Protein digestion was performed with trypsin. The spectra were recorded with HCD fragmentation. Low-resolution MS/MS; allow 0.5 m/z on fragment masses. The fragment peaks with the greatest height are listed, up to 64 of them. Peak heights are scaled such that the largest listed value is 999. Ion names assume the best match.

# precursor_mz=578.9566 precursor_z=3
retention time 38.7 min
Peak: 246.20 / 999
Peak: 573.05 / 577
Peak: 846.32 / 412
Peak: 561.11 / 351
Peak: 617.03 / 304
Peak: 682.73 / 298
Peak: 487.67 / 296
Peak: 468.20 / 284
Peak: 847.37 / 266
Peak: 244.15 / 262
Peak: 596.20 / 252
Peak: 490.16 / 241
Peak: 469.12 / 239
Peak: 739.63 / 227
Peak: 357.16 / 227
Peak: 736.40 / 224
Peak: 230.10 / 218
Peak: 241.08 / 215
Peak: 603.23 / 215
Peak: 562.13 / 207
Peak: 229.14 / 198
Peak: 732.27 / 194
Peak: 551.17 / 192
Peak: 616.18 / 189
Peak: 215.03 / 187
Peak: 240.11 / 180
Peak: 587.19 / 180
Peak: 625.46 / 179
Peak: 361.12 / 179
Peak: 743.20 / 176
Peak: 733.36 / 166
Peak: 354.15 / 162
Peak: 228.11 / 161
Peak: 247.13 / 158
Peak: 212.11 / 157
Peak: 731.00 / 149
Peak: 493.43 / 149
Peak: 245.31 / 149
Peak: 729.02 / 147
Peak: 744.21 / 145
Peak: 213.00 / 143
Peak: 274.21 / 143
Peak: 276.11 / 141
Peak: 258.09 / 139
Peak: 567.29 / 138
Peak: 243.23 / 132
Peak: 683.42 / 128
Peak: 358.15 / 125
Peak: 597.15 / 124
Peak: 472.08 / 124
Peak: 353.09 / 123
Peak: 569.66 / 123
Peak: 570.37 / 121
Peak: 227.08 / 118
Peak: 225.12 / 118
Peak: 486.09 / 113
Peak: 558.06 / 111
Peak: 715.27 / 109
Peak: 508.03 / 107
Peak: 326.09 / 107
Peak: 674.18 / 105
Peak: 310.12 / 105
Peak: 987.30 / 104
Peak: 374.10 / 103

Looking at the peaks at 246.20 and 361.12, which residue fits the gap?
The spacing of 114.92 matches aspartate (D), whose residue mass is 115.03.

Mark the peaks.
246.20 is y2, 361.12 is y3, 490.16 is y4, 603.23 is y5, 732.27 is y6, 846.32 is y7, 487.67 is y8^2, 561.11 is y9^2, 625.46 is y10^2, 682.73 is y11^2, 258.09 is b2, 486.09 is b4, 228.11 is y2-18, 715.27 is y6-17, 353.09 is b3-18, 596.20 is b5-18, 573.05 is parent-18^3, 847.37 is y7 isotope

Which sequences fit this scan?
QELDQFKNELEDVK
ID confidence: secure, 99%
Other contenders: none

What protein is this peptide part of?
Trifunctional nucleotide phosphoesterase protein YfkN (yfkN, O34313), residues 961 to 974.